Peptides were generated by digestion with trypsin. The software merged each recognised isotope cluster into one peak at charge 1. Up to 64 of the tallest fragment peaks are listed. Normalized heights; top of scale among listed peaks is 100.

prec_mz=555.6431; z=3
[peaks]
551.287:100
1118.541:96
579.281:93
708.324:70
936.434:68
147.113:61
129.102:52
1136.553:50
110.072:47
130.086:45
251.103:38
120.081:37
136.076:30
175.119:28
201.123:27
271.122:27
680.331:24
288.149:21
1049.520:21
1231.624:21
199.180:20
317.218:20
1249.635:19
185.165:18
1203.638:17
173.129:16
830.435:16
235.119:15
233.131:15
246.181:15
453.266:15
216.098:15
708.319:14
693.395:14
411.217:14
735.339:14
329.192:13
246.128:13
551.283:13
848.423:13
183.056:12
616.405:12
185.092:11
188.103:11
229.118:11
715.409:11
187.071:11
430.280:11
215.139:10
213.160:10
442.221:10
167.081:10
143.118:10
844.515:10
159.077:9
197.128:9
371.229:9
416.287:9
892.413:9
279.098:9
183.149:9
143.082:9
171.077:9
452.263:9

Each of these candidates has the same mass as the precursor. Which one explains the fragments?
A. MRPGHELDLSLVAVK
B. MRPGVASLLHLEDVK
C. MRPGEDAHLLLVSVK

Best fit: A

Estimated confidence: 99%
Ion assignments:
147.11 → y1
246.18 → y2
317.22 → y3
416.29 → y4
616.41 → y6
844.52 → y8
288.15 → b2
442.22 → b4
579.28 → b5
708.32 → b6
936.43 → b8
1049.52 → b9
1136.55 → b10
1249.64 → b11
129.10 → y1-H2O
130.09 → y1-NH3
271.12 → b2-NH3
1118.54 → b10-H2O
1231.62 → b11-H2O
551.29 → a5
680.33 → a6
173.13 → int(LS-CO)
185.17 → int(LV-CO)
201.12 → int(LS)
213.16 → int(LV)
229.12 → int(LD)
371.23 → int(SLVA)
110.07 → imm. H